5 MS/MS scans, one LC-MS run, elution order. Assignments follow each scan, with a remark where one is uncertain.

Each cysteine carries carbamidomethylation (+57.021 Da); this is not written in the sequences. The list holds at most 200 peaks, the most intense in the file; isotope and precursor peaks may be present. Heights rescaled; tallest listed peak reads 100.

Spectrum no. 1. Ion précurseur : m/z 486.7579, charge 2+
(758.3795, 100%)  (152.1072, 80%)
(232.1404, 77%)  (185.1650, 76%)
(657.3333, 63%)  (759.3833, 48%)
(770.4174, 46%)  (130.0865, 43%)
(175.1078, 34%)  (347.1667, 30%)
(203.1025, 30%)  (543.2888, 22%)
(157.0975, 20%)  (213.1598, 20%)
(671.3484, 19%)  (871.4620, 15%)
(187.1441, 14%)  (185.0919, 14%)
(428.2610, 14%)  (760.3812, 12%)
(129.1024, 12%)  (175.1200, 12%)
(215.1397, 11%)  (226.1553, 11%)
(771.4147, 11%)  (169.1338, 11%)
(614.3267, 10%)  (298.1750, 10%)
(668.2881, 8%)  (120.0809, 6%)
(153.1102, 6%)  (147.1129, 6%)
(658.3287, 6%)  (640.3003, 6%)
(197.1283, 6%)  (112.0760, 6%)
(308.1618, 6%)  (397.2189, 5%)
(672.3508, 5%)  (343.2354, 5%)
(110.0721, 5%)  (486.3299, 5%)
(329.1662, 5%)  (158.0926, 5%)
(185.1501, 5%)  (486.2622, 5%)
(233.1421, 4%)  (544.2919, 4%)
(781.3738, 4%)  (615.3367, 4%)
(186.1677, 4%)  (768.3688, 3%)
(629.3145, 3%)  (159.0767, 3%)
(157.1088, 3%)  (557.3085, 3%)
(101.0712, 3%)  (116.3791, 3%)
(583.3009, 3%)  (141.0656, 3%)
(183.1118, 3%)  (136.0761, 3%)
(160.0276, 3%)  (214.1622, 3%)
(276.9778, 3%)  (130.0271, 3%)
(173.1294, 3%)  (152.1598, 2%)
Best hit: TLSTYLM[Oxidation]K
Confidence in the match: moderate, 65%
Alternatives: none close
Ions assigned: 147.1129 is y1 | 671.3484 is y5 | 758.3795 is y6 | 871.4620 is y7 | 215.1397 is b2 | 129.1024 is y1-H2O | 130.0865 is y1-NH3 | 343.2354 is y3-CH4SO | 197.1283 is b2-H2O | 187.1441 is a2 | 136.0761 is Y immonium | 672.3508 is y5 M+1 | 759.3833 is y6 M+1 | 760.3812 is y6 M+2

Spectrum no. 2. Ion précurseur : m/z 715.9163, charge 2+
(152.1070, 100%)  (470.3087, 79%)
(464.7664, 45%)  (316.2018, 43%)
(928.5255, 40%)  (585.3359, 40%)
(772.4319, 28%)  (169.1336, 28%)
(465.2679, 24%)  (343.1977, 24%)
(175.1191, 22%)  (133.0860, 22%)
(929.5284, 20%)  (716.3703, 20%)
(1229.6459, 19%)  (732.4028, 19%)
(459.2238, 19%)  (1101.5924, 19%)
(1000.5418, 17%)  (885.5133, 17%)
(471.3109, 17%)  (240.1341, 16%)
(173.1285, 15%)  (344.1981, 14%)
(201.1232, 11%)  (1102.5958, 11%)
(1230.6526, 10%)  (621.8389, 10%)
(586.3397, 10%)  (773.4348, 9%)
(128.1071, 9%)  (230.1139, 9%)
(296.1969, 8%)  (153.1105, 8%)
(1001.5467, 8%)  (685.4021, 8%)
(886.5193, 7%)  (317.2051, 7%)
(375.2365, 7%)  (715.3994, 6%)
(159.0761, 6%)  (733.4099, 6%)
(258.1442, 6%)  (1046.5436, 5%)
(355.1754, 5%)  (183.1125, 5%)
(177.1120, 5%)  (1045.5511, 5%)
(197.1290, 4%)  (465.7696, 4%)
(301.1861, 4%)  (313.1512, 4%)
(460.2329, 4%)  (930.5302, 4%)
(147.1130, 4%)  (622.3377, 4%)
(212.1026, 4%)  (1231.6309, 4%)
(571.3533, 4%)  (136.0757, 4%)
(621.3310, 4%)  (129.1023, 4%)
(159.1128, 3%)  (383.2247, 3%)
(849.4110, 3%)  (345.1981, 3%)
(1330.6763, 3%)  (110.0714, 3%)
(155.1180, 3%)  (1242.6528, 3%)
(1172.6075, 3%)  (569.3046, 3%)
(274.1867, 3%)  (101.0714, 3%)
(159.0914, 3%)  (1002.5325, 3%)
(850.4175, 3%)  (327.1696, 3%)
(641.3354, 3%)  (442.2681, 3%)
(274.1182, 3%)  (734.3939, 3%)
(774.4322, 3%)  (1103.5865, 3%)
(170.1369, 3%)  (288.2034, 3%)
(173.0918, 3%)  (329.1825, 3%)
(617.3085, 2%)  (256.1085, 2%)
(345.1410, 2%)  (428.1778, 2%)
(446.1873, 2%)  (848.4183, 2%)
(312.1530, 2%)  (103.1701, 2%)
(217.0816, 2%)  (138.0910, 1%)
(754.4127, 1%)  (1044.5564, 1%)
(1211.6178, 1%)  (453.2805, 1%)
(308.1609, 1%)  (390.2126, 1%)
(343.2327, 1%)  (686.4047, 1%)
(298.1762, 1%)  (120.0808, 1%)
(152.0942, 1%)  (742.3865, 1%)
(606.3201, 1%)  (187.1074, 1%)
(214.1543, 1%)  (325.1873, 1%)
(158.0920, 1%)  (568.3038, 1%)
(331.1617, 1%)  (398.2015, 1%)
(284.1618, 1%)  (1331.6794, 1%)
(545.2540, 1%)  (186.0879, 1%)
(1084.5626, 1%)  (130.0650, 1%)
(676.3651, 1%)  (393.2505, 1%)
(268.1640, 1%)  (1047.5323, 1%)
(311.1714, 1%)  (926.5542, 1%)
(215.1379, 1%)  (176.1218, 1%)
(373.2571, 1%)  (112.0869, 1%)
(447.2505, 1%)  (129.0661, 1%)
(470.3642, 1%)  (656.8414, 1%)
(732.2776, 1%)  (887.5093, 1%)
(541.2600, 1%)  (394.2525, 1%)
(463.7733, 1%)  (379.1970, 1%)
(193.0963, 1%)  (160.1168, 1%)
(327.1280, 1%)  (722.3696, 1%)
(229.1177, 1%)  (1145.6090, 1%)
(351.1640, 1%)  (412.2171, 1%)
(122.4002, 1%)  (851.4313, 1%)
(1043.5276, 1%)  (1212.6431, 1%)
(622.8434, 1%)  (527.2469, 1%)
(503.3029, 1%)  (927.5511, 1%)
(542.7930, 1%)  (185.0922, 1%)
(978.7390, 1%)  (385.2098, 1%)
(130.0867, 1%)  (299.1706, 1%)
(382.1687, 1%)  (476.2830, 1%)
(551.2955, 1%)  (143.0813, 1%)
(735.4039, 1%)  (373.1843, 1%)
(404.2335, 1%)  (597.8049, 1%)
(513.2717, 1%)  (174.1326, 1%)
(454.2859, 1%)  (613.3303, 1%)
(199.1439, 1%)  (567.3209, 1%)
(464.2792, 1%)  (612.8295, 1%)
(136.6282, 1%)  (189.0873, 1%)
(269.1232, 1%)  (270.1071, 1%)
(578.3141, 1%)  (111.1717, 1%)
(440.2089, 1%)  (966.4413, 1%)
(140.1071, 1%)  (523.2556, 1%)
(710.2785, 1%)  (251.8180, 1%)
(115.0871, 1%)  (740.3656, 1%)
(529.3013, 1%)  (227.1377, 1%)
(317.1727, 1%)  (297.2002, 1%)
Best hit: unidentified

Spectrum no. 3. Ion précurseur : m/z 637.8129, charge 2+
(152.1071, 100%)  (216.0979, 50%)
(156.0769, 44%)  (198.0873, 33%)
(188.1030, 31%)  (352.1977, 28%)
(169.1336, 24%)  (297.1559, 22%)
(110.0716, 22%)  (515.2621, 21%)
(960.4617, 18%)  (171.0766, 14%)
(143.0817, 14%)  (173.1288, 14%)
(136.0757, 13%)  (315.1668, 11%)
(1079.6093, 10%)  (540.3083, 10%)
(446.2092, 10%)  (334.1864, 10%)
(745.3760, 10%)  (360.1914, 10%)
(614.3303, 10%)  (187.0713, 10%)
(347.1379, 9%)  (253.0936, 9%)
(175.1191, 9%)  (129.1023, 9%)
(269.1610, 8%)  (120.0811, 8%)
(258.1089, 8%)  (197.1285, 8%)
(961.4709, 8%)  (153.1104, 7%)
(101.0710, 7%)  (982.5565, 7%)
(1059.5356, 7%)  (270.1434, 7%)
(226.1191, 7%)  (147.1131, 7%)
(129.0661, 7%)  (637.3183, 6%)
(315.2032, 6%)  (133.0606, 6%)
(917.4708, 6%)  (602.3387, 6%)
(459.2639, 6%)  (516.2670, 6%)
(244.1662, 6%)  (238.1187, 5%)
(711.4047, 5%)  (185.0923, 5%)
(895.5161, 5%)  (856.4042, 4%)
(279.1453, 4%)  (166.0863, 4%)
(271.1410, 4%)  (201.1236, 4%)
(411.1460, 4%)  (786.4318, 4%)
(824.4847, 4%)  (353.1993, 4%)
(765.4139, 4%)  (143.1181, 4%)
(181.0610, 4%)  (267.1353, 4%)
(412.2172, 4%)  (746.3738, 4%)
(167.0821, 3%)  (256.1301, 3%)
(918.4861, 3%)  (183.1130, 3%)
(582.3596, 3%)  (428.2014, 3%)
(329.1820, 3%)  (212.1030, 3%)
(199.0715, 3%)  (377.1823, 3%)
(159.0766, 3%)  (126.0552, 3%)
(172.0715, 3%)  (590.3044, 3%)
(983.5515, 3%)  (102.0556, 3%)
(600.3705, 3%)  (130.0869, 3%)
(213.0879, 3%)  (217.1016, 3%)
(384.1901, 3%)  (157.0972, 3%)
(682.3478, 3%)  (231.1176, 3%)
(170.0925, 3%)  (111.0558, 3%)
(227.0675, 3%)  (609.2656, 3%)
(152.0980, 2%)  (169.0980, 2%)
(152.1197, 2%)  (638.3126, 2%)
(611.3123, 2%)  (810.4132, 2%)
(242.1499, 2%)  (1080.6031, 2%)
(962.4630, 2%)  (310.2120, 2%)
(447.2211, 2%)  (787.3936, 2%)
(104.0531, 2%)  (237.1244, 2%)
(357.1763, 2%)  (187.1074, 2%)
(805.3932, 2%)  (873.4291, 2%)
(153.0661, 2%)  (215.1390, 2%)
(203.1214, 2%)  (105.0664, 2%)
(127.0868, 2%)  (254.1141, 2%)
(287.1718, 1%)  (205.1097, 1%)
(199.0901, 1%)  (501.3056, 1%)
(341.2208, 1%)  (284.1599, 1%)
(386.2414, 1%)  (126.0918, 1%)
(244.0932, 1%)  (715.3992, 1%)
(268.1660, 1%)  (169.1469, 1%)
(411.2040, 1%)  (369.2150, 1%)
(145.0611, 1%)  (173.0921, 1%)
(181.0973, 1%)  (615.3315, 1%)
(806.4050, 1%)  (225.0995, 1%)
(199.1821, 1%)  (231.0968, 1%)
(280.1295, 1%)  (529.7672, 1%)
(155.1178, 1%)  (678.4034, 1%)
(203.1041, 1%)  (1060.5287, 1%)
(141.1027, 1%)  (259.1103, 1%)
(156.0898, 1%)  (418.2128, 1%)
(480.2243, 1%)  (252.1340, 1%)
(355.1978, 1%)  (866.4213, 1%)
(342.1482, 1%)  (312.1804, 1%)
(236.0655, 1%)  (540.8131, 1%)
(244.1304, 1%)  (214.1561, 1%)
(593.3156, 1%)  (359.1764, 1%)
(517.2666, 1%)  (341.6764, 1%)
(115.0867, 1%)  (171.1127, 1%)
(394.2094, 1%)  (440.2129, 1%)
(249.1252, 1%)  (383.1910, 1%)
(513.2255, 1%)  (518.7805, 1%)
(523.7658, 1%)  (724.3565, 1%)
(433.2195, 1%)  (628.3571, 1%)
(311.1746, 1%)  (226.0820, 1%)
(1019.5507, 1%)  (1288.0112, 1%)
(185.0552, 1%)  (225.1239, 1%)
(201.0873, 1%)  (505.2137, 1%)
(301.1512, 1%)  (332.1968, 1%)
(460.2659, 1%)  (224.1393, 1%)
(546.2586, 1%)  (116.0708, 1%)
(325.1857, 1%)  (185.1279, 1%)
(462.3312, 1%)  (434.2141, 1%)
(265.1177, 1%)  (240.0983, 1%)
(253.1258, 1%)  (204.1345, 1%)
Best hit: no confident match

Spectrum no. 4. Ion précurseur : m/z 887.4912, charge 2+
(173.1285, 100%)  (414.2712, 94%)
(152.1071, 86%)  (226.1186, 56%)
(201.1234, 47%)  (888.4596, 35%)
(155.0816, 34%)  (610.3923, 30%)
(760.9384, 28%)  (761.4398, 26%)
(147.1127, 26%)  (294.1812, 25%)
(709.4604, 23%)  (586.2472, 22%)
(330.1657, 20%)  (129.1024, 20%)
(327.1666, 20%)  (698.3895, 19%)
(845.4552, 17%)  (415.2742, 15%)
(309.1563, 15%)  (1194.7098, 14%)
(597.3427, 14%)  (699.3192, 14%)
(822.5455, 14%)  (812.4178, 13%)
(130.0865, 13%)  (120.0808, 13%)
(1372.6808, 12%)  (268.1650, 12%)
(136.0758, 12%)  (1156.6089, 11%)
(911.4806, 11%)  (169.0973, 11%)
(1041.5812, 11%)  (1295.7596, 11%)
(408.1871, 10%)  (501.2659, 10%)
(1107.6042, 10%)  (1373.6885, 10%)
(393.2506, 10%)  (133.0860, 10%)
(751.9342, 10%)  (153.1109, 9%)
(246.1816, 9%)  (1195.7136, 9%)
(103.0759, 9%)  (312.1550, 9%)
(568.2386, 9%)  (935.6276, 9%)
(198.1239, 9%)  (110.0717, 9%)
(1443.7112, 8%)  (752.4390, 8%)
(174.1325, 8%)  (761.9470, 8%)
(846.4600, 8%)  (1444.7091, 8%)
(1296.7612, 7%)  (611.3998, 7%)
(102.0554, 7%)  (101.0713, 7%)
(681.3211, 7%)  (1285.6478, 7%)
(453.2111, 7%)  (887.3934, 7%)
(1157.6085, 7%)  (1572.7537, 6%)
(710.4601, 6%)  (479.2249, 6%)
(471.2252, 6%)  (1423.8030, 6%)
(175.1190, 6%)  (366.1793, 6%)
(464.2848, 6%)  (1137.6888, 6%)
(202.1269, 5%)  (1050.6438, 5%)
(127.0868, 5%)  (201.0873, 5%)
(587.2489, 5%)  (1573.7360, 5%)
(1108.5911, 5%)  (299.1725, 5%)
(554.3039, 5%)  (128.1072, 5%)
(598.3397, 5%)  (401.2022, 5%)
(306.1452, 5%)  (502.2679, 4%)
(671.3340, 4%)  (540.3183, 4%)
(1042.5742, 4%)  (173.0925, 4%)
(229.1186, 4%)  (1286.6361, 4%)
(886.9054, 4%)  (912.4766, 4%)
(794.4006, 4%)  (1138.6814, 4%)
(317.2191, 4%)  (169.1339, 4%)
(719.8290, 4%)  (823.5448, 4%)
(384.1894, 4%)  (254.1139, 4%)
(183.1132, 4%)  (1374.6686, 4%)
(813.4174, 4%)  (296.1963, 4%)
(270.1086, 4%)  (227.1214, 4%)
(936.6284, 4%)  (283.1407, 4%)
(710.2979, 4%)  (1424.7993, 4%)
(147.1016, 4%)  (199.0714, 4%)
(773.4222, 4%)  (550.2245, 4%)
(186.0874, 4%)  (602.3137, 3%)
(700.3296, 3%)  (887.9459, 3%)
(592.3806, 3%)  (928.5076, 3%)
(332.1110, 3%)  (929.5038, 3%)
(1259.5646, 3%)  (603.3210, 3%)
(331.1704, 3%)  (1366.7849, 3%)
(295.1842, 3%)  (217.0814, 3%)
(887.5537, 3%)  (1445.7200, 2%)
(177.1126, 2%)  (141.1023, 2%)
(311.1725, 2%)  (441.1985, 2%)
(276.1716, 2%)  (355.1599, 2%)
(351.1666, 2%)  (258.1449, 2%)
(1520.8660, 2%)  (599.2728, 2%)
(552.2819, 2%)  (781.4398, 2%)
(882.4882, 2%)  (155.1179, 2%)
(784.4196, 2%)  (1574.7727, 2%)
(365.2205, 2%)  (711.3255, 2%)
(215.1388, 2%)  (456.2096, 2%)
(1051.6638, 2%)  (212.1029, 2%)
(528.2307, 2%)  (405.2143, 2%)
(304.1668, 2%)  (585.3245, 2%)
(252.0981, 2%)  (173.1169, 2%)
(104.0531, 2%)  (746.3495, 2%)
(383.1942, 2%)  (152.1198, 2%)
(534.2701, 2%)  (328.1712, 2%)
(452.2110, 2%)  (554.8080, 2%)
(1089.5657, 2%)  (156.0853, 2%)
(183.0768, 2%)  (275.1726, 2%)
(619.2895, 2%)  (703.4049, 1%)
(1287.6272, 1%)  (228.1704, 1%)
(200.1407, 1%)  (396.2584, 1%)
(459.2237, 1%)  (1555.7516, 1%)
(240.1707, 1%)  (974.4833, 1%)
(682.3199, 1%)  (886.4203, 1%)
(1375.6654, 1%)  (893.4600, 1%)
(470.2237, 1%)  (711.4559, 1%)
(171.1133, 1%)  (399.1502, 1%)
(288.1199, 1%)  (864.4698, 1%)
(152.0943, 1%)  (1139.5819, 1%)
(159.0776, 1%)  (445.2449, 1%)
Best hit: no reliable match

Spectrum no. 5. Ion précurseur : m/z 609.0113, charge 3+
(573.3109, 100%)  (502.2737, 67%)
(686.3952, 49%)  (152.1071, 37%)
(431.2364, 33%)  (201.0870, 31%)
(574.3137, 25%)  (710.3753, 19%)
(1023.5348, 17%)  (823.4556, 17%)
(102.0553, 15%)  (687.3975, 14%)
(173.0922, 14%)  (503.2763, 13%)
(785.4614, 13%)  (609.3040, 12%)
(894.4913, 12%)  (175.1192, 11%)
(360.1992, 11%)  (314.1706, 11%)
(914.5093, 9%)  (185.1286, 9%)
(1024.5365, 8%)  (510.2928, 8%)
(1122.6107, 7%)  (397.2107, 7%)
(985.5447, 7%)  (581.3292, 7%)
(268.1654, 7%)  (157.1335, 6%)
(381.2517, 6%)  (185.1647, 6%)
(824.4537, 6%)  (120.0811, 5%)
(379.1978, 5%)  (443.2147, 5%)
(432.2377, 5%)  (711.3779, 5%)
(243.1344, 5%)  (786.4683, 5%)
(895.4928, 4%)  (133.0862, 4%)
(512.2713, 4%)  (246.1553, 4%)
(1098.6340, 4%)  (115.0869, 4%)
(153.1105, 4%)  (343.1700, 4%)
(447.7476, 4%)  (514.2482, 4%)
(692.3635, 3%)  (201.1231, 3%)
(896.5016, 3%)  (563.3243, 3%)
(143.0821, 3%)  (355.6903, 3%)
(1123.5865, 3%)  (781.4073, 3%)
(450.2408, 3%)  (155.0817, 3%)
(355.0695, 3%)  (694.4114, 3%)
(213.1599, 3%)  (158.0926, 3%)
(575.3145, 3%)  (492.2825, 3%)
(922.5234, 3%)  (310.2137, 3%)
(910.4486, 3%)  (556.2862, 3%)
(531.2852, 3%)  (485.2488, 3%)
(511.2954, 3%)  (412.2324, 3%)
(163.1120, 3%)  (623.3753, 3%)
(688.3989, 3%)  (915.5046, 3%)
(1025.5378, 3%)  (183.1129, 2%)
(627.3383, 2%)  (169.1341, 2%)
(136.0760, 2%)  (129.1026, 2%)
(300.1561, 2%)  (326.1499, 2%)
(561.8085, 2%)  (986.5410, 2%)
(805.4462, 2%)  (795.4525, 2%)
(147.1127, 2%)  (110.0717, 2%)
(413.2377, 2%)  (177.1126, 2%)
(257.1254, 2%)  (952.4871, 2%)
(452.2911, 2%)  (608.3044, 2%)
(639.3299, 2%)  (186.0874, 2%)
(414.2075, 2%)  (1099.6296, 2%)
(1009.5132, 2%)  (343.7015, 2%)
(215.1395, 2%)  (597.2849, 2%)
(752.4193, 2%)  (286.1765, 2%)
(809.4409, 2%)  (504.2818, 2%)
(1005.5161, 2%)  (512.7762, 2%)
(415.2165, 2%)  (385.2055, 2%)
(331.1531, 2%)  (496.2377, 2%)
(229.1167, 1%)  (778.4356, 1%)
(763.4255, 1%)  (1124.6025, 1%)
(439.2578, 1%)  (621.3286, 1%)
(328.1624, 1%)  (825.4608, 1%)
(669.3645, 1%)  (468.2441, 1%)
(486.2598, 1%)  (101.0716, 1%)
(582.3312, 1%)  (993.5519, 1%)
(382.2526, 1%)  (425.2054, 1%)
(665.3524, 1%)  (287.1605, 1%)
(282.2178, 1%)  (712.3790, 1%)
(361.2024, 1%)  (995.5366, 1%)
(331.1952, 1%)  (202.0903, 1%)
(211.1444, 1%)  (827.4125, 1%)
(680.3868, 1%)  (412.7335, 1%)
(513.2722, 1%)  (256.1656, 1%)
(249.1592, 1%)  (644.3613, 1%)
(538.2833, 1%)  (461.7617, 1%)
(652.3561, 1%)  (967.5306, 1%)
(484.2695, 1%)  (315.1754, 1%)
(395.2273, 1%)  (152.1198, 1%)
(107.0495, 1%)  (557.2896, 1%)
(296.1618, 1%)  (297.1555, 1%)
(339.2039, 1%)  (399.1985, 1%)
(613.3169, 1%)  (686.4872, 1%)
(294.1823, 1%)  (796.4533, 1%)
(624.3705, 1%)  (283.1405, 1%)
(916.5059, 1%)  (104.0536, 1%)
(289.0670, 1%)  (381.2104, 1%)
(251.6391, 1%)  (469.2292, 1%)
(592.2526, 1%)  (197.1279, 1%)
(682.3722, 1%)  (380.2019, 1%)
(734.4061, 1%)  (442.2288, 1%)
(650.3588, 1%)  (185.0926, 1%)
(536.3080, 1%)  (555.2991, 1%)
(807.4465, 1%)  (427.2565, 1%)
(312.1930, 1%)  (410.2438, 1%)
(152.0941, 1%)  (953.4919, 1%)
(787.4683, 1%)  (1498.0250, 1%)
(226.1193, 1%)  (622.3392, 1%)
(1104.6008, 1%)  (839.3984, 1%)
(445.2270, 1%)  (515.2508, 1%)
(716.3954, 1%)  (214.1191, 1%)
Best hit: no peptide assigned

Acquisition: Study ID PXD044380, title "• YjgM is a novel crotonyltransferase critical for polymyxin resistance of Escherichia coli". Sample origin: Escherichia coli. Whole-cell protein digested with trypsin; crotonyl-lysine peptides enriched with anti-crotonyl resin; nanoLC on a 15 cm C18 column with a 40 min gradient; NSI Q Exactive Plus MS/MS. The sample: material: whole-cell protein; genotype: wild type; extract: crotonyl-lysine peptide enrichment. Digestion: trypsin. MS/MS fragmentation: HCD.